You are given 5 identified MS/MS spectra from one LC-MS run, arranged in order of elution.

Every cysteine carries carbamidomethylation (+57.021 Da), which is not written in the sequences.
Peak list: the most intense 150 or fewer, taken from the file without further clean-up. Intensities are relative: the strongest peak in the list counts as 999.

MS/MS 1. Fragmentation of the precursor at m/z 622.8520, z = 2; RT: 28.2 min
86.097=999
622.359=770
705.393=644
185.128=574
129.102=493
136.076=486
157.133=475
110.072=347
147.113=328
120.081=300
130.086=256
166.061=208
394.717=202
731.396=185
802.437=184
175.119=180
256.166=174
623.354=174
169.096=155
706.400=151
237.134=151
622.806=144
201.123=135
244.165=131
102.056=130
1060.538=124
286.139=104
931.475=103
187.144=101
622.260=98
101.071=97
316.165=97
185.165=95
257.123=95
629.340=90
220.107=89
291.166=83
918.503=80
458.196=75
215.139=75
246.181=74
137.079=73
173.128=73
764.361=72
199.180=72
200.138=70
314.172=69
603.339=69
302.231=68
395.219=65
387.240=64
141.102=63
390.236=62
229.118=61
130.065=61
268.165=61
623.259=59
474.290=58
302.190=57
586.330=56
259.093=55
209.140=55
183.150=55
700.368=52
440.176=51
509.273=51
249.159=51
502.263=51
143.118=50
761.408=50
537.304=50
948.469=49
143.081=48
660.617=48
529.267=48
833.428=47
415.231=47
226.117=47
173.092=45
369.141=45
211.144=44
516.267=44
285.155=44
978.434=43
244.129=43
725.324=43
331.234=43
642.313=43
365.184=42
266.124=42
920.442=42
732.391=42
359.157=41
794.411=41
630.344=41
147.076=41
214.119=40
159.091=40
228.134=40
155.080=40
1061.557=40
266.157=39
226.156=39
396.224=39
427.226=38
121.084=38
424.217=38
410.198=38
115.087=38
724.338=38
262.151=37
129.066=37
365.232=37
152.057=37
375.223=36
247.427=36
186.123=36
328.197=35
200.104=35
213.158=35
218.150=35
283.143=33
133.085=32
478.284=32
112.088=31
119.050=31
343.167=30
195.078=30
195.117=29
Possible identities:
1. IAAANVPAFVSGK: fairly confident
Theoretical neutral mass: 1243.6925 Da | Precursor error: -2.4 ppm
Fragment ions:
ion	m/z
imm. L/I	86.097
imm. F	120.081
imm. F iso1	121.084
y1-H2O+	129.102
y1-NH3+	130.086
y1+	147.113
a2+	157.133
b2+	185.128
y2-H2O+	186.123
internal-AAA	214.119
internal-VSG-H2O	226.117
internal-VSG	244.129
b3+	256.166
internal-AAN	257.123
internal-VPA	268.165
internal-ANV	285.155
y3+	291.166
internal-PAF	316.165
y4+	390.236
internal-VPAF	415.231
b5-NH3+	424.217
internal-PAFVS	502.263
y5+	537.304
y7+	705.393
y7+ iso1	706.400
y9+	918.503

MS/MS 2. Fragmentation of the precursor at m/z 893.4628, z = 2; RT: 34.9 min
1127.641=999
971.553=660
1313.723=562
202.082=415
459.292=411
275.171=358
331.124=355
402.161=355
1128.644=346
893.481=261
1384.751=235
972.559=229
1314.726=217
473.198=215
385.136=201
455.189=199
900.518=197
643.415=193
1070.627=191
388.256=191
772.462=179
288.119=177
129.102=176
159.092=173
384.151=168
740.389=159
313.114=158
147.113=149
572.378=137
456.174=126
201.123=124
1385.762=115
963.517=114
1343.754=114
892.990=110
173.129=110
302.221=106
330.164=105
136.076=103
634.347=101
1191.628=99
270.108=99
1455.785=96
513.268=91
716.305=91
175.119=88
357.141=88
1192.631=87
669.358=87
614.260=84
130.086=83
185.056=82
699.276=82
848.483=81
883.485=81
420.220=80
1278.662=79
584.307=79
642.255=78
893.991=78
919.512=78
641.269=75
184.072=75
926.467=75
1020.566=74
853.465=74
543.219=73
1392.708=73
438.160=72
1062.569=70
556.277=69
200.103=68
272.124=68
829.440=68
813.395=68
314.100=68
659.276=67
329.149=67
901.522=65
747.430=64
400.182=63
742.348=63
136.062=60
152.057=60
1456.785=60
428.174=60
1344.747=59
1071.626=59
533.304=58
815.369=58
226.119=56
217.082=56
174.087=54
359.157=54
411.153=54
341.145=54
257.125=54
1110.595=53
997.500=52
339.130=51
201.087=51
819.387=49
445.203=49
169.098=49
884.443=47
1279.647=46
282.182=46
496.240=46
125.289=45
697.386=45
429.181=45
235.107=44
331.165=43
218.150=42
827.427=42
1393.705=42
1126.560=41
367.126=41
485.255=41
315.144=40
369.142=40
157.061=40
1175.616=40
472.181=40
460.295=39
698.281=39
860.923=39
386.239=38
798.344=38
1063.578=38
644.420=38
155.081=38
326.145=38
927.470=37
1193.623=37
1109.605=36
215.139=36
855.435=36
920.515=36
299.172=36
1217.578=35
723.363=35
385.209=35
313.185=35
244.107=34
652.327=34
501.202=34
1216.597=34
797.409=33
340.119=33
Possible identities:
1. NSEAAWGVAQEAIAIGAK: confident
Theoretical neutral mass: 1784.9057 Da | Precursor error: +3.0 ppm
Fragment ions:
ion	m/z
y1-H2O+	129.102
y1-NH3+	130.086
y1+	147.113
imm. W	159.092
a2+	174.087
b2-H2O+	184.072
b2-NH3+	185.056
internal-AQ	200.103
internal-EA	201.087
y2-NH3+	201.123
b2+	202.082
internal-SE	217.082
y2+	218.150
internal-WG	244.107
internal-SEA-H2O	270.108
internal-EAA	272.124
y3+	275.171
internal-SEA	288.119
internal-VAQ	299.172
b3-H2O+	313.114
internal-AIGA	313.185
b3-NH3+	314.100
internal-AWG	315.144
b3+	331.124
internal-SEAA	359.157
b4-H2O+	384.151
b4-NH3+	385.136
internal-EAIA	385.209
y4+	388.256
internal-AQEA	400.182
b4+	402.161
a5+	445.203
b5-H2O+	455.189
b5-NH3+	456.174
y5+	459.292
y5+ iso1	460.295
b5+	473.198
y6+	572.378
b6-H2O+	641.269
b6-NH3+	642.255
y7+	643.415
y7+ iso1	644.420
b6+	659.276
b7-H2O+	698.281
b7-NH3+	699.276
b7+	716.305
y8+	772.462
b8-NH3+	798.344
b8+	815.369
y17-H2O++	827.427
y9-NH3+	883.485
y9+	900.518
y9+ iso1	901.522
y10+	971.553
y10+ iso1	972.559
y11+	1070.627
y11+ iso1	1071.626
y12+	1127.641
y12+ iso1	1128.644
y13+	1313.723
y13+ iso1	1314.726
y14+	1384.751
y14+ iso1	1385.762
y15+	1455.785
y15+ iso1	1456.785

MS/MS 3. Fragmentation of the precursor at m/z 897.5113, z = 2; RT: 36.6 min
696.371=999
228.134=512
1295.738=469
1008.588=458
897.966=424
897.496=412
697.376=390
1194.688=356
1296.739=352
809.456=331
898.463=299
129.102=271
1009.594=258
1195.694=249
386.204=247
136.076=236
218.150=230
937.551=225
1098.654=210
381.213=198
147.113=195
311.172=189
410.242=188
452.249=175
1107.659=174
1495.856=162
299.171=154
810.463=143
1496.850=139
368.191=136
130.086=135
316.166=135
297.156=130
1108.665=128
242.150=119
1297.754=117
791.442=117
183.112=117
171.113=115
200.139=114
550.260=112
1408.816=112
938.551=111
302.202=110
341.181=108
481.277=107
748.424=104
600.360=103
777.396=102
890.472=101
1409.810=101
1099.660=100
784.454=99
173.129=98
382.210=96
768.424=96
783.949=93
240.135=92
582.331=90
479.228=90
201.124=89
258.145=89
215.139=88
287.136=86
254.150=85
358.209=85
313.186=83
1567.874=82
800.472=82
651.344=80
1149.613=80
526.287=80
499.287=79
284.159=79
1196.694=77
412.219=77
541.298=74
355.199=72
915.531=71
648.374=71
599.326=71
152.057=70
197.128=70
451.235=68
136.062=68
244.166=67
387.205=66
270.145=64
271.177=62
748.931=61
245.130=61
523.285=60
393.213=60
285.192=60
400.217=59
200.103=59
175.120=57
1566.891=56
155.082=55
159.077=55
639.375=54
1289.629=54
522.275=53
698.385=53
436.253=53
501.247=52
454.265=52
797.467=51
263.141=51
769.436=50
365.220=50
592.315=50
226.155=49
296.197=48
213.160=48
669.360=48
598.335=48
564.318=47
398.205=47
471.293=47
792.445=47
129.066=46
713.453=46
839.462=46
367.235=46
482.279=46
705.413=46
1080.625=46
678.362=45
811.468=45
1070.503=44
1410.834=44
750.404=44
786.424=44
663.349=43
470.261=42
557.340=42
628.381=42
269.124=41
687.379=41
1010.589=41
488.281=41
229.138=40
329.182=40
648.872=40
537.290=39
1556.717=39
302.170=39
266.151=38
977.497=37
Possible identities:
1. GAVASLTSVAKLPFAYAK: confident
Theoretical neutral mass: 1793.0087 Da | Precursor error: -0.4 ppm
Fragment ions:
ion	m/z
b2+	129.066
y1-H2O+	129.102
y1-NH3+	130.086
imm. Y	136.076
y1+	147.113
internal-AS	159.077
internal-AV	171.113
internal-LT-H2O	197.128
a3+	200.139
y2-NH3+	201.124
internal-LT	215.139
y2+	218.150
b3+	228.134
b3+ iso1	229.138
internal-VAS-H2O	240.135
internal-AVA	242.150
internal-PF	245.130
internal-VAS	258.145
a4+	271.177
internal-SLT-H2O	284.159
b4+	299.171
internal-SLT	302.170
internal-PFA	316.166
internal-AVAS	329.182
a5+	358.209
b5-H2O+	368.191
y3+	381.213
b5+	386.204
b5+ iso1	387.205
y4+	452.249
a6+	471.293
internal-PFAY	479.228
b6-H2O+	481.277
b6-H2O+ iso1	482.279
b6+	499.287
b7-H2O+	582.331
y12++	648.374
y12++ iso1	648.872
b8-H2O+	669.360
y6+	696.371
y6+ iso1	697.376
y6+ iso2	698.385
y14++	748.424
y14++ iso1	748.931
b9-H2O+	768.424
y15++	783.949
y15++ iso1	784.454
y7+	809.456
y7+ iso1	810.463
y7+ iso2	811.468
b10-H2O+	839.462
y8+	937.551
y8+ iso1	938.551
y9+	1008.588
y9+ iso1	1009.594
y9+ iso2	1010.589
b12+	1098.654
b12+ iso1	1099.660
y10+	1107.659
y10+ iso1	1108.665
y11+	1194.688
y11+ iso1	1195.694
y11+ iso2	1196.694
y12+	1295.738
y12+ iso1	1296.739
y13+	1408.816
y13+ iso1	1409.810
y14+	1495.856
y14+ iso1	1496.850
y15+	1566.891

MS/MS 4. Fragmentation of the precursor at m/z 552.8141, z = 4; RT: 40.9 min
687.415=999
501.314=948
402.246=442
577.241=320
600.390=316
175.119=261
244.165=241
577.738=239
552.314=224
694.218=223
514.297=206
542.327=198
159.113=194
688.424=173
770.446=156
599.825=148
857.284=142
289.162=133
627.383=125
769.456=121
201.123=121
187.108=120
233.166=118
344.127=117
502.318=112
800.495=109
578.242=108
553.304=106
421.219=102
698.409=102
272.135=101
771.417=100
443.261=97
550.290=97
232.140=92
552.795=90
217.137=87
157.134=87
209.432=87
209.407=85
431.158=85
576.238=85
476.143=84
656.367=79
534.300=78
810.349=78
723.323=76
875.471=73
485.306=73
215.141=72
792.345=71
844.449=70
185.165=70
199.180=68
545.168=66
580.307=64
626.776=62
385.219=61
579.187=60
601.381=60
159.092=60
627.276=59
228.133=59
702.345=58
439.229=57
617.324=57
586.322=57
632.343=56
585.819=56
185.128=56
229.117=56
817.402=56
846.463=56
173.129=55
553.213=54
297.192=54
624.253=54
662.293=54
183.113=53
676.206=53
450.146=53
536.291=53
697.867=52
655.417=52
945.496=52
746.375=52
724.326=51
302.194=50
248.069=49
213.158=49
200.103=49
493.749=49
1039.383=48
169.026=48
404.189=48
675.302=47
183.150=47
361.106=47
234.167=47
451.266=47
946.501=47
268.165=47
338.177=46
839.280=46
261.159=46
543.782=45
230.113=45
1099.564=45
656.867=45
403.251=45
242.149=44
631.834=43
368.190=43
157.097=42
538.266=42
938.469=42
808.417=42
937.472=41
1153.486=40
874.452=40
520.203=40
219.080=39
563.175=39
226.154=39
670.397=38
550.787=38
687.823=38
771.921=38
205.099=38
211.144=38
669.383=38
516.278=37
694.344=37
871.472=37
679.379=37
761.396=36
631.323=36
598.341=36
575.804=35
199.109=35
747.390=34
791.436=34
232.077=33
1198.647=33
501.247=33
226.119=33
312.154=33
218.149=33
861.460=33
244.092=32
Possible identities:
1. AKDATNKAADIVLQAAIAAGAPK: fairly confident
Theoretical neutral mass: 2207.2274 Da | Precursor error: -0.0 ppm
Fragment ions:
ion	m/z
b2-NH3+	183.113
y2-H2O+	226.154
y2+	244.165
y3-H2O+	297.192
b4-H2O+	368.190
y5+	443.261
b10++	493.749
y6+	514.297
b11++	550.290
b11++ iso1	550.787
b12++	599.825
y7+	627.383
b13++	656.367
b13++ iso1	656.867
y9+	769.456
b16++	791.436
b11+	1099.564
b12+	1198.647

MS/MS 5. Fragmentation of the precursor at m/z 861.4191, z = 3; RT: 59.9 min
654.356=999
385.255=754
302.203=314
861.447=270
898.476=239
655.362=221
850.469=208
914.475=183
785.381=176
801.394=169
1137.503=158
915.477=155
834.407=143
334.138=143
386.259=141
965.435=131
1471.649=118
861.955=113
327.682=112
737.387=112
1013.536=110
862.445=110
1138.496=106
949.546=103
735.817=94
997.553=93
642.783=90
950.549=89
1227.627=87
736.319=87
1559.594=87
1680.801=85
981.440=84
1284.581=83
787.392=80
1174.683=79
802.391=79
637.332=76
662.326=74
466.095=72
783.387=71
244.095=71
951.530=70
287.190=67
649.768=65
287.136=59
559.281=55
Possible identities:
1. ATPHINAEMGDFADVVLM[Oxidation]PGDPLR: fairly confident
Theoretical neutral mass: 2581.2305 Da | Precursor error: +1.9 ppm
Fragment ions:
ion	m/z
y6++	327.682
internal-DFA	334.138
y3+	385.255
y3+ iso1	386.259
y6-NH3+	637.332
b12++	642.783
y6+	654.356
y6+ iso1	655.362
internal-PHINAE	662.326
b14++	735.817
b14++ iso1	736.319
y7-CH4SO+	737.387
y7-H2O+	783.387
y7+	801.394
y7+ iso1	802.391
b8+	834.407
y8+	914.475
y8+ iso1	915.477
y9-CH4SO+	949.546
y9-CH4SO+ iso1	950.549
b9+	965.435
y9+	1013.536
b11+	1137.503
b11+ iso1	1138.496
y11+	1227.627
b12+	1284.581

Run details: Proteolytic enzyme: trypsin. The peptide ions were fragmented by HCD; the mass spectrometer was Q Exactive HF.